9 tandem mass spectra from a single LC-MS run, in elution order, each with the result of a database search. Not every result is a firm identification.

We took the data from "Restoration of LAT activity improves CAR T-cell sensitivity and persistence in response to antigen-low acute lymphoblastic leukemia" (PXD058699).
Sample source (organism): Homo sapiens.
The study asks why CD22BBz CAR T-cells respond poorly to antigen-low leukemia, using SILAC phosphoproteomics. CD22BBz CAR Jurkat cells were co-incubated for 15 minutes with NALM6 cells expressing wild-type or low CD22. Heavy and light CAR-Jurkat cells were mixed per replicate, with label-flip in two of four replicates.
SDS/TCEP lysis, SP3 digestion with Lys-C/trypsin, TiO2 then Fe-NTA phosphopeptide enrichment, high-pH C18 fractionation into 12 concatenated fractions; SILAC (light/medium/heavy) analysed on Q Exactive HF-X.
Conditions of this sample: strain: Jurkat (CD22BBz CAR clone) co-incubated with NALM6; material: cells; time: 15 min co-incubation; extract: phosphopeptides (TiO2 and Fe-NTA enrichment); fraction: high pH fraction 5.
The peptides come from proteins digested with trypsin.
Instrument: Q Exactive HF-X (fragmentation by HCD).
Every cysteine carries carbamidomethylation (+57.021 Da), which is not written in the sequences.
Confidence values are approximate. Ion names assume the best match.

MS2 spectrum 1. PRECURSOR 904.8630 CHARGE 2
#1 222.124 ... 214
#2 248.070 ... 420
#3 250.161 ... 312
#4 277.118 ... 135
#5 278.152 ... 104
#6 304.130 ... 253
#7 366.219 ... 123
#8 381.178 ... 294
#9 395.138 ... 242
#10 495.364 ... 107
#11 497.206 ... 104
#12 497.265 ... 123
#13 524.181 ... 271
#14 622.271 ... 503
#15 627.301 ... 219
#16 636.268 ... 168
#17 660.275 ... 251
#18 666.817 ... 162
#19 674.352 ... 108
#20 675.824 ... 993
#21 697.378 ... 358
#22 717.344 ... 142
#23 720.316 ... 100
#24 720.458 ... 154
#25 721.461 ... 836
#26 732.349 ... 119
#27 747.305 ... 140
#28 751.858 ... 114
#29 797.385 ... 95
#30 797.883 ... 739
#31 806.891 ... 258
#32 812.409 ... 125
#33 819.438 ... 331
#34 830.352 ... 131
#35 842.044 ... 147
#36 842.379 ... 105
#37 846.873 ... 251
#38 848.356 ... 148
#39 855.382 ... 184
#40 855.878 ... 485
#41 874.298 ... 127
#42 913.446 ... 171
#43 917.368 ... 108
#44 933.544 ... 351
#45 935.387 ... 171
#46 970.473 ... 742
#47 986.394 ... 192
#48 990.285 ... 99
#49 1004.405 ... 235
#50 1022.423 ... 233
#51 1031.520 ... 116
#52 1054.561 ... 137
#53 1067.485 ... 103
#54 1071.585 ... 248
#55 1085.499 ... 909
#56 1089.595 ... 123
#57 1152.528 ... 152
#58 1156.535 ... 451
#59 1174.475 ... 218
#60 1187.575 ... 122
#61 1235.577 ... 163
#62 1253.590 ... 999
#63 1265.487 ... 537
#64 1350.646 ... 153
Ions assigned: y6-98 (721.461); precursor-98^2 (855.878); b2 (248.070); y8-98 (933.544); y6 (819.438); y2-98 (250.161); b4 (524.181); b3 (395.138); y10-98 (1187.575); y12-98^2 (732.349); y8 (1031.520); y4-98 (495.364); b8 (990.285)
Rank 1: SCFESS[Phospho]PDPELK[Label:2H(4)]S[Phospho]R[Label:13C(6)]
How sure: likely
Close rivals: SCFES[Phospho]SPDPELK[Label:2H(4)]S[Phospho]R[Label:13C(6)] [long shot]
Source protein: Serine/arginine repetitive matrix protein 2 (SRRM2, Q9UQ35)
Organism: Homo sapiens

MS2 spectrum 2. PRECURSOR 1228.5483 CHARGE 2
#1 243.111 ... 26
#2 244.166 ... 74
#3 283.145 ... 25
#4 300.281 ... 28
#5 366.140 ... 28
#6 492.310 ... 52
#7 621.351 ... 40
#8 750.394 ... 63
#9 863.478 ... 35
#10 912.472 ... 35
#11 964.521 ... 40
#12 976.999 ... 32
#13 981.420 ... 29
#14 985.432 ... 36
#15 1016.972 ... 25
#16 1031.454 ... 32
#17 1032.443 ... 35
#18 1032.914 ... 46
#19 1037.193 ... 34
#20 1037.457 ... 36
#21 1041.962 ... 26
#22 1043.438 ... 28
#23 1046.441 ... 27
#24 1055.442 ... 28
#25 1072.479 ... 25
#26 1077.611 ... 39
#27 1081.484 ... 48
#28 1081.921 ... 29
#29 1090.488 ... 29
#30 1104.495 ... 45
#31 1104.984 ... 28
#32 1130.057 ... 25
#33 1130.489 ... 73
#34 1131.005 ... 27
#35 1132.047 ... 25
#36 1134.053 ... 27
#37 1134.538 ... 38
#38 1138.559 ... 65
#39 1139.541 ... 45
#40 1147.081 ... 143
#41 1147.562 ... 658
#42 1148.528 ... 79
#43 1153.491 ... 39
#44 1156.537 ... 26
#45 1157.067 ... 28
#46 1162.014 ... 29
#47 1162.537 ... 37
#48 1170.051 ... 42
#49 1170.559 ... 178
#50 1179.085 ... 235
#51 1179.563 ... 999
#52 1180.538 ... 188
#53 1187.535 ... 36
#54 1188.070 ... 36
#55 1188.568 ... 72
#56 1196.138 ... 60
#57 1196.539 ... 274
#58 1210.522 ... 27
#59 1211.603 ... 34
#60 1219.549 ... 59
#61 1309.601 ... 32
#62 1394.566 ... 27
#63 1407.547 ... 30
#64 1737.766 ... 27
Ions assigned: precursor-98^2 (1179.563); y6 (750.394); precursor-18^2 (1219.549); y4 (492.310); b19-98^2 (1104.495); y8 (964.521); y5 (621.351); b19^2 (1153.491); y9 (1077.611); y16-98^2 (912.472); y7 (863.478); y17-98^2 (976.999); b15-98 (1737.766); y17-18^2 (1016.972)
Rank 1: M[Oxidation]EEESQS[Phospho]QGR[Label:13C(6)]DLTLEENQVK[Label:2H(4)]
How sure: toss-up
Close rivals: M[Oxidation]EEES[Phospho]QSQGR[Label:13C(6)]DLTLEENQVK[Label:2H(4)] [long shot]
Source protein: Structural maintenance of chromosomes protein 1A (SMC1A, Q14683)
Organism: Homo sapiens

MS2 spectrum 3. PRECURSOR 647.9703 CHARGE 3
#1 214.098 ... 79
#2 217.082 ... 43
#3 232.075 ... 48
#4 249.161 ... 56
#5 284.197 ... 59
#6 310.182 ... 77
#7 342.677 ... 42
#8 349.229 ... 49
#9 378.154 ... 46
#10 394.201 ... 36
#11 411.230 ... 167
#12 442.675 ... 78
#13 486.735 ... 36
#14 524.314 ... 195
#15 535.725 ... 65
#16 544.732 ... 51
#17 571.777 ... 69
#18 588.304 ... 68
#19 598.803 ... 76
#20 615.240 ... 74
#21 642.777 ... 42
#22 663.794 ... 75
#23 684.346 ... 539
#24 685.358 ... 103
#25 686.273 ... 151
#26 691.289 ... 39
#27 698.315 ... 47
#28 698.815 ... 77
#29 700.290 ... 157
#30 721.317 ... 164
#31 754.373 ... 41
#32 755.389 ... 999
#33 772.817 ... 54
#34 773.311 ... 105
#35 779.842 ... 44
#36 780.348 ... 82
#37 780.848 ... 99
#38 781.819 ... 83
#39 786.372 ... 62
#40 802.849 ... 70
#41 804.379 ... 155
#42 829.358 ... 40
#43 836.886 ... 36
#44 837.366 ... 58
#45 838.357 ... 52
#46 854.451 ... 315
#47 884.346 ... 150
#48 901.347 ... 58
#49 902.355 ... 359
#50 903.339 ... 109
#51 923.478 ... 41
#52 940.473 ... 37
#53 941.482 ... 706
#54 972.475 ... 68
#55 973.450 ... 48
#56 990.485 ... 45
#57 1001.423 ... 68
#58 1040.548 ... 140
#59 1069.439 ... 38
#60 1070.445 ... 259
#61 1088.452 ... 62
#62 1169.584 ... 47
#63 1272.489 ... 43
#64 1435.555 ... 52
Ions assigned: y6 (755.389); y8 (941.482); y5 (684.346); b9 (902.355); y7 (854.451); b11-18 (1070.445); y4 (524.314); y3 (411.230); b9-98 (804.379); b7 (686.273); b9-18 (884.346); y9 (1040.548); b8 (773.311); b9-18^2 (442.675); y2 (310.182); b6 (615.240); b10 (1001.423); b7-98 (588.304); b11-18^2 (535.725); b11 (1088.452); b11^2 (544.732); internal AC (232.075); y10 (1169.584); b8-18^2 (378.154); b11-98 (990.485); internal SE (217.082); y5^2 (342.677); y8-18 (923.478); y3-17 (394.201)
Rank 1: K[Label:2H(4)]GSS[Phospho]GNASEVSVACLTER[Label:13C(6)]
How sure: toss-up
Close rivals: K[Label:2H(4)]GS[Phospho]SGNASEVSVACLTER[Label:13C(6)] [toss-up]
Source protein: Cytospin-A (SPECC1L, Q69YQ0)
Organism: Homo sapiens

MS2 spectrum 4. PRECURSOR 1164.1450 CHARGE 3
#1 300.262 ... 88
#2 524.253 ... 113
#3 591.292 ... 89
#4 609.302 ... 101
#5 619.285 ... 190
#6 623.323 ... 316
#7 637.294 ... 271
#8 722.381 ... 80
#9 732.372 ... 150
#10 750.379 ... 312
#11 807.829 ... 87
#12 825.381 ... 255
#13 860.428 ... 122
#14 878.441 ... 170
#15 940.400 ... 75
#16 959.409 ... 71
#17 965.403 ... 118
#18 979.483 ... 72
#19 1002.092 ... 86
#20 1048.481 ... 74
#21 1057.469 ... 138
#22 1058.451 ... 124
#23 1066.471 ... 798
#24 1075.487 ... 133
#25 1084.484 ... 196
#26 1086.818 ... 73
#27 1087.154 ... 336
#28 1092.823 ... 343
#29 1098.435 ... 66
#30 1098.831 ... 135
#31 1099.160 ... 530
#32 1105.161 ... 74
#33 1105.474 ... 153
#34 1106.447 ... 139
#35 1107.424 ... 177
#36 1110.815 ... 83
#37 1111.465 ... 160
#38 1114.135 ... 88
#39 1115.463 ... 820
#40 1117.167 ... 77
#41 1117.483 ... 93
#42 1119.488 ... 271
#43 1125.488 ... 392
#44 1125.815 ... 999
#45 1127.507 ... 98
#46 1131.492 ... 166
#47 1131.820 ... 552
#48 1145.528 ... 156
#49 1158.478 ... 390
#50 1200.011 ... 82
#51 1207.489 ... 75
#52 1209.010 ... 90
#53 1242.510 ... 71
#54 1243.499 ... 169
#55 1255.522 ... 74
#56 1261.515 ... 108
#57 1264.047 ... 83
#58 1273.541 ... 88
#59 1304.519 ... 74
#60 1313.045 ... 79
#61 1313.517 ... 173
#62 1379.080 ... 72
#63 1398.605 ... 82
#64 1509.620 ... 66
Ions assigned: y18^2 (1115.463); y18-98^2 (1066.471); precursor-98^3+i (1131.820); precursor-17^3 (1158.478); y5 (623.323); b6 (750.379); b5 (637.294); y7 (825.381); b5-18 (619.285); y9 (1107.424); b7 (878.441); b10-18 (1243.499); precursor-98^3 (1131.492); b18^2 (1111.465); b6-18 (732.372); y18-18^2 (1106.447); b7-18 (860.428); y4 (524.253); b10 (1261.515); a5 (609.302); y13^2 (807.829); a6 (722.381); y8 (940.400); y20-98^2 (1207.489); b8 (979.483); y12-18 (1509.620)
Rank 1: ELEQHIQTS[Phospho]DPENFQSEER[Label:13C(6)]S[Phospho]DSDVNNDR[Label:13C(6)]
How sure: toss-up
Close rivals: ELEQHIQTS[Phospho]DPENFQS[Phospho]EER[Label:13C(6)]SDSDVNNDR[Label:13C(6)] [long shot]
Source protein: Ubiquitin carboxyl-terminal hydrolase 47 (USP47, Q96K76)
Organism: Homo sapiens

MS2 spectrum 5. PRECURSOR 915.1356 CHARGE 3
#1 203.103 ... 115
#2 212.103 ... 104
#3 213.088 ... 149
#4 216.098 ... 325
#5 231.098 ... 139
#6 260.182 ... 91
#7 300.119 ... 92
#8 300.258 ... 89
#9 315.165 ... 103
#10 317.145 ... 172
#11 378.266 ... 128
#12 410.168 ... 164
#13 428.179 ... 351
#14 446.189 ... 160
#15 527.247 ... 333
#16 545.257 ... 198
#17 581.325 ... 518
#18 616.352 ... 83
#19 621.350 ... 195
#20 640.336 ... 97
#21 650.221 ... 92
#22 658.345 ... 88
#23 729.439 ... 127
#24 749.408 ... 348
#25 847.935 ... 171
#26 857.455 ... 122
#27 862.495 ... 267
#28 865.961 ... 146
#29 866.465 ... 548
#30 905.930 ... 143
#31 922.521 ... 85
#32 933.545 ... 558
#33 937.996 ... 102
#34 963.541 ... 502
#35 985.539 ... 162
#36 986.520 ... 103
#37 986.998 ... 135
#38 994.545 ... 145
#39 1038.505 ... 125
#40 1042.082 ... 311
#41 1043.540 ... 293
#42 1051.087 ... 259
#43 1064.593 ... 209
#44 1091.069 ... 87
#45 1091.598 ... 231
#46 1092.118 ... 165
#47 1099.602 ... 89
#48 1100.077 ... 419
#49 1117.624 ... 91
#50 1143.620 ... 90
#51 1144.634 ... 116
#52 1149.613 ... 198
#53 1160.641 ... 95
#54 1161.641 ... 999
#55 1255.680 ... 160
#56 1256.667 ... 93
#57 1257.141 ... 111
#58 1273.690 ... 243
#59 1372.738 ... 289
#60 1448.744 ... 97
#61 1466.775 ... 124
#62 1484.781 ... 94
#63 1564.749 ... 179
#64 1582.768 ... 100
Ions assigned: y10 (1161.641); b8 (933.545); y10^2 (581.325); y8 (963.541); y19^2 (1100.077); b4-18 (428.179); y6 (749.408); b5-18 (527.247); internal SQ (216.098); y18^2 (1043.540); y12 (1372.738); y7 (862.495); y19-98^2 (1051.087); b12-98 (1273.690); y9 (1064.593); b5 (545.257); y20^2 (1149.613); y5 (621.350); b14-18 (1564.749); internal TSQ (317.145); b4 (446.189); b2-18 (213.088); y18-98^2 (994.545); y16^2 (905.930); b2 (231.098); y17^2 (986.998); y3 (378.266); a2 (203.103); y22^2 (1257.141); internal PN (212.103); internal SQV (315.165); y17-98^2 (937.996); b14 (1582.768); b6-18 (640.336); b14-98 (1484.781); b3-18 (300.119); internal PSSS[Phospho]PN (650.221); internal R[Label:13C(6)]P (260.182); b10 (1117.624); y10-18 (1143.620); b6 (658.345); y19-18^2 (1091.069)
Rank 1: ETSQVILR[Label:13C(6)]PSSS[Phospho]PNPTTIQNENLK[Label:2H(4)]
How sure: likely
Close rivals: ETSQVILR[Label:13C(6)]PSS[Phospho]SPNPTTIQNENLK[Label:2H(4)] [long shot]
Source protein: Kinase D-interacting substrate of 220 kDa (KIDINS220, Q9ULH0)
Organism: Homo sapiens

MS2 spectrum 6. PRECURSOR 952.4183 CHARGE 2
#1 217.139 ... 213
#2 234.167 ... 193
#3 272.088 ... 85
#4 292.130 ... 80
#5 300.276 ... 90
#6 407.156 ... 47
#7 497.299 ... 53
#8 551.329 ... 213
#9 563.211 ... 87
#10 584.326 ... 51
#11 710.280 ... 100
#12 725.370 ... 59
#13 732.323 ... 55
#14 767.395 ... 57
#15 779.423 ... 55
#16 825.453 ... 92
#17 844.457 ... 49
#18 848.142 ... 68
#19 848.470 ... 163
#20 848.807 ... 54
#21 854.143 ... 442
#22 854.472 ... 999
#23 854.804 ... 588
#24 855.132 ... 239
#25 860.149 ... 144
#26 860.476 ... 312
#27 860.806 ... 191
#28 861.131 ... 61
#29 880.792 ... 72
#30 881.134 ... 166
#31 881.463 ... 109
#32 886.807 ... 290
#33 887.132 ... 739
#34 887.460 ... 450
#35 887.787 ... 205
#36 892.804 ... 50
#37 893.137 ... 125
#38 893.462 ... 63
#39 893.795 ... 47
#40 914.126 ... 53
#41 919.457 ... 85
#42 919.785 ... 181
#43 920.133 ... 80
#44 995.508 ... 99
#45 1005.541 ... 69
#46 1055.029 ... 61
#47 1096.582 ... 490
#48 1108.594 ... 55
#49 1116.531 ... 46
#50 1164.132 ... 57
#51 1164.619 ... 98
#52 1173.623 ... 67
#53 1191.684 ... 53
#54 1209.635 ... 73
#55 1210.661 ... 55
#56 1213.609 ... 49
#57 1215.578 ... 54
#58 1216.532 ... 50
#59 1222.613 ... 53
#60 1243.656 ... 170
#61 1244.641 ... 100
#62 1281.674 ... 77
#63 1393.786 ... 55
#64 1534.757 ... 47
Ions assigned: y10 (1096.582); y11 (1243.656); b6-98 (710.280); y7 (825.453); b5-98 (563.211); b3-98 (272.088); y13 (1534.757)
Rank 1: S[Phospho]SDYQFPSSPFTDTLK[Label:2H(4)]
How sure: likely
Close rivals: SS[Phospho]DYQFPSSPFTDTLK[Label:2H(4)] [long shot]

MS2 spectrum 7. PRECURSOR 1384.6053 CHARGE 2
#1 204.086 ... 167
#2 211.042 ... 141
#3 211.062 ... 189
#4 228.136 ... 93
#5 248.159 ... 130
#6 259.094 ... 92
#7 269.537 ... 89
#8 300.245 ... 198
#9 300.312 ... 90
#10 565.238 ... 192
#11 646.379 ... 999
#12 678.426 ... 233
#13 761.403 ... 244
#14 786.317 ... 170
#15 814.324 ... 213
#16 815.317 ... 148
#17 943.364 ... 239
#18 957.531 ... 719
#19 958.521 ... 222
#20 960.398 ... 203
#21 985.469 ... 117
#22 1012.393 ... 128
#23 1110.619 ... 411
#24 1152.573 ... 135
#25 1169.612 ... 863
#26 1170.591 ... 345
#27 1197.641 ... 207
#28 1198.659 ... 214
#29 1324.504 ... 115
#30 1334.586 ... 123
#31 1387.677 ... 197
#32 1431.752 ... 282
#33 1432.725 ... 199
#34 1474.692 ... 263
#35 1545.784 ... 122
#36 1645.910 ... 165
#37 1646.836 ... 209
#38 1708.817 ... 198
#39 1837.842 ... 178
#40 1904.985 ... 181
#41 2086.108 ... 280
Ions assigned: y6 (646.379); y11 (1169.612); y9 (957.531); y14 (1474.692); y7 (761.403); b8-98 (960.398); y16 (1708.817); y13 (1387.677); y17 (1837.842); y11-17 (1152.573); y2 (248.159); precursor-98^2 (1334.586); internal EE (259.094)
Rank 1: QFDEES[Phospho]LESFSSMPDPVDPTTVTK via the M+2 peak
How sure: very likely
Monoisotopic mass: 2765.1667 Da
Source protein: Pericentriolar material 1 protein (PCM1, Q15154)
Organism: Homo sapiens

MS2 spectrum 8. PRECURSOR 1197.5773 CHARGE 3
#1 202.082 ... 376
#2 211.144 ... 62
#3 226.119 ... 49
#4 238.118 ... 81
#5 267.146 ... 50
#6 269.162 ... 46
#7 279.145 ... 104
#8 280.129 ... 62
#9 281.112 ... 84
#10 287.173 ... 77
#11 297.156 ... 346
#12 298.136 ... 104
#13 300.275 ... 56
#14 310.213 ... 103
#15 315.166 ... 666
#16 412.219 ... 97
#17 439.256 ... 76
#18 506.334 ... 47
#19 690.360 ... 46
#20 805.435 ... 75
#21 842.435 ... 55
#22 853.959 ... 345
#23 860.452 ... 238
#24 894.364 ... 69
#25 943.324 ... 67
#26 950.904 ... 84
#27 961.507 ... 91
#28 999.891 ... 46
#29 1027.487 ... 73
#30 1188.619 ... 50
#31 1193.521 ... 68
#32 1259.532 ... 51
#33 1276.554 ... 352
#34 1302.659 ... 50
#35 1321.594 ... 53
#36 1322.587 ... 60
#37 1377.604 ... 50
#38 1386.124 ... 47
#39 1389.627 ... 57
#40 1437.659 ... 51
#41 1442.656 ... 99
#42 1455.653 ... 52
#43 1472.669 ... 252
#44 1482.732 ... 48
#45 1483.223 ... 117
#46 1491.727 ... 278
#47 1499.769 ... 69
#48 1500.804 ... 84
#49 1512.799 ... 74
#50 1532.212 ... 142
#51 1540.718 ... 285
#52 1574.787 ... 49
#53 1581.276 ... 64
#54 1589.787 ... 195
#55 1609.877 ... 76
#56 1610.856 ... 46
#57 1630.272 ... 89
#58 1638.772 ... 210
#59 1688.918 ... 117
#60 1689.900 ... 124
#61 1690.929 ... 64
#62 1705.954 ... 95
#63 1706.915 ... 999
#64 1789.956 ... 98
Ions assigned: y15 (1706.915); b3 (315.166); b2 (202.082); b3-18 (297.156); y15^2 (853.959); y26^2 (1540.718); y26-98^2 (1491.727); y7 (860.452); y28^2 (1638.772); y28-98^2 (1589.787); y26-17^2 (1532.212); y15-17 (1689.900); y15-18 (1688.918); b3-17 (298.136); internal LPV (310.213); y24^2 (1442.656); y16-98 (1789.956); b4 (412.219); y8 (961.507); y28-17^2 (1630.272); a3 (287.173); y14 (1609.877); internal PVLE (439.256); y14^2 (805.435); y13 (1512.799); internal LP (211.144); y7-18 (842.435); y22^2 (1321.594); y11 (1302.659); y23-17^2 (1377.604); y10 (1188.619); y23^2 (1386.124); internal PVPVL (506.334)
Rank 1: NSLPVPVLETYNTCDT[Phospho]PPPLNNLTPYR[Label:13C(6)]DDGK[Label:2H(4)]
How sure: likely
Close rivals: NSLPVPVLET[Phospho]YNTCDTPPPLNNLTPYR[Label:13C(6)]DDGK[Label:2H(4)] [long shot]; NSLPVPVLETYNT[Phospho]CDTPPPLNNLTPYR[Label:13C(6)]DDGK[Label:2H(4)] [long shot]
Source protein: Actin-binding protein WASF2 (WASF2, Q9Y6W5)
Organism: Homo sapiens

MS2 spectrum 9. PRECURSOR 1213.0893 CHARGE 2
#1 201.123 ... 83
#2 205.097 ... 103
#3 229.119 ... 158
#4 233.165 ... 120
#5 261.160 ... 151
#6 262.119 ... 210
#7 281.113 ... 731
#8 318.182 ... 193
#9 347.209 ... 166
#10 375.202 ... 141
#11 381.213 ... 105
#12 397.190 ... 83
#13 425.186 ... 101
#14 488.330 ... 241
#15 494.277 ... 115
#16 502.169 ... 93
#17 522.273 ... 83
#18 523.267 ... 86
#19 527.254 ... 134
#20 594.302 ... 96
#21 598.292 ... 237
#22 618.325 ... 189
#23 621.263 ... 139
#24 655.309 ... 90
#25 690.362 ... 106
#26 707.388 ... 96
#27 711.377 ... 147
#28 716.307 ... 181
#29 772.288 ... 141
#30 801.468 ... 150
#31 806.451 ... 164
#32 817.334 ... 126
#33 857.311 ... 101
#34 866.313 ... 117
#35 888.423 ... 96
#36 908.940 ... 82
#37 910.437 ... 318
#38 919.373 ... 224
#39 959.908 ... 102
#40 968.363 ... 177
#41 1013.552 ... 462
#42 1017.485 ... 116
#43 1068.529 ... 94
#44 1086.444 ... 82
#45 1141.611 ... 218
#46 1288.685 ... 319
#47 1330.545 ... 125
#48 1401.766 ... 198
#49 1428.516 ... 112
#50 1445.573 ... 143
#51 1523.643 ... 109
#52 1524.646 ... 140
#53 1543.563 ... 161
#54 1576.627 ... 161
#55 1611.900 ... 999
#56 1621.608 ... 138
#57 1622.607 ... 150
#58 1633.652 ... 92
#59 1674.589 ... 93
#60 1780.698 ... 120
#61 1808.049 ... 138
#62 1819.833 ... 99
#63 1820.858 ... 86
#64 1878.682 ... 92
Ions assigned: y14 (1611.900); y9 (1013.552); y11 (1288.685); y4 (488.330); y10 (1141.611); y12 (1401.766); b7-98 (716.307); y14^2 (806.451); y7 (801.468); y16 (1808.049); internal PSPV (381.213)
Rank 1: S[Phospho]VS[Phospho]PSPVPLLFQPDQNAPPIR[Label:13C(6)]
How sure: toss-up
Close rivals: S[Phospho]VSPS[Phospho]PVPLLFQPDQNAPPIR[Label:13C(6)] [long shot]; SVS[Phospho]PS[Phospho]PVPLLFQPDQNAPPIR[Label:13C(6)] [long shot]